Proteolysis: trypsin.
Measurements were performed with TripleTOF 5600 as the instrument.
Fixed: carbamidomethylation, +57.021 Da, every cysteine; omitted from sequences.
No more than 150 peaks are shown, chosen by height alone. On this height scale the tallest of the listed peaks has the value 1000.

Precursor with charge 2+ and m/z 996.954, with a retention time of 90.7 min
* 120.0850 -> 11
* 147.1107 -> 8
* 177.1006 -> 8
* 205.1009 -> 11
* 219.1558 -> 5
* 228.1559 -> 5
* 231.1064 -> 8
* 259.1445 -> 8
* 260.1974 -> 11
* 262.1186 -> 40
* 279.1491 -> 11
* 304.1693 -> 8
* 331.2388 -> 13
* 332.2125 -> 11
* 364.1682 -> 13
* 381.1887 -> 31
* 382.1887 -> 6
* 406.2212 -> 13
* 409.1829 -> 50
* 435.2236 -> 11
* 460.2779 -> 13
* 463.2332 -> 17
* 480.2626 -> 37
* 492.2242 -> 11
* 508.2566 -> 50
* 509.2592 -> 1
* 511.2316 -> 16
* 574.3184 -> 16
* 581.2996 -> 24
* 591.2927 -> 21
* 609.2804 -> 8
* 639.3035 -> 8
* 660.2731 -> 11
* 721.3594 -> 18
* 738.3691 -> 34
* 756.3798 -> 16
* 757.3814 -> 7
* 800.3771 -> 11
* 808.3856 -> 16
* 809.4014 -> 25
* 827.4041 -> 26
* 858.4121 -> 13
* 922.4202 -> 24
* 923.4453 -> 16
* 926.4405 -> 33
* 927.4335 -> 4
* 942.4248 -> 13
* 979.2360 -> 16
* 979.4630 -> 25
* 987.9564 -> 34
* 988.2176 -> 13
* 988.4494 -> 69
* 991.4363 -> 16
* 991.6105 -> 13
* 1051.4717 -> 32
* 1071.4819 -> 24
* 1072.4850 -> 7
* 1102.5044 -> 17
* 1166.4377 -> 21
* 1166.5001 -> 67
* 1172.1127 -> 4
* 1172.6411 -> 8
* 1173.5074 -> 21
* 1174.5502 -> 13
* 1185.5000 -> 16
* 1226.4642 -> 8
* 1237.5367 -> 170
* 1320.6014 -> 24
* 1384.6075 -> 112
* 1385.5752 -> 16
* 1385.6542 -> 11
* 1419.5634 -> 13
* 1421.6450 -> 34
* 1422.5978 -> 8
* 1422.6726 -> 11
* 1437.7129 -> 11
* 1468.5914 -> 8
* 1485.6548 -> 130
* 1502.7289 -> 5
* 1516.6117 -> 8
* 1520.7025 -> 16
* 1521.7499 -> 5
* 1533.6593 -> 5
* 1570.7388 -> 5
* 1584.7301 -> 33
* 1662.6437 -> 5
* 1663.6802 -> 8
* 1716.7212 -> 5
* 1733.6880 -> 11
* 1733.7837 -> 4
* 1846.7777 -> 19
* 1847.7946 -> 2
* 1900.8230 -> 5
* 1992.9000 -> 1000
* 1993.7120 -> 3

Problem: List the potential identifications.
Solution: GFGFVTFADENSM(+15.99)NEAIK
Probability correct: 0.99

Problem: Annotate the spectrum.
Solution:
* 1992.9000 = prec
* 1237.5367 = y11
* 1485.6548 = y13
* 1384.6075 = y12
* 988.4494 = prec-NH3++
* 1166.5001 = y10
* 409.1829 = b4
* 508.2566 = b5
* 262.1186 = b3
* 480.2626 = a5
* 987.9564 = prec-H2O++
* 738.3691 = b7-H2O
* 1584.7301 = y14
* 1051.4717 = y9
* 827.4041 = b8
* 809.4014 = b8-H2O
* 1071.4819 = b10
* 1320.6014 = y12-CH4SO
* 922.4202 = y8
* 591.2927 = b6-H2O
* 1846.7777 = b17
* 721.3594 = y6
* 1102.5044 = y10-CH4SO
* 756.3798 = b7
* 574.3184 = y5
* 808.3856 = y7
* 1185.5000 = b11
* 331.2388 = y3
* 942.4248 = b9
* 460.2779 = y4
* 1419.5634 = b13
* 205.1009 = b2
* 260.1974 = y2
* 1733.6880 = b16
* 147.1107 = y1
* 177.1006 = a2
* 1516.6117 = b14-NH3
* 1072.4850 = b10 isotope
* 757.3814 = b7 isotope
* 1533.6593 = b14
* 1662.6437 = b15
* 1847.7946 = b17 isotope
* 509.2592 = b5 isotope

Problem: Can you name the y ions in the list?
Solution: y1, y2, y3, y4, y5, y6, y7, y8, y9, y10, y11, y12, y13 and y14.

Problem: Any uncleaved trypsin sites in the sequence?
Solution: Zero missed sites.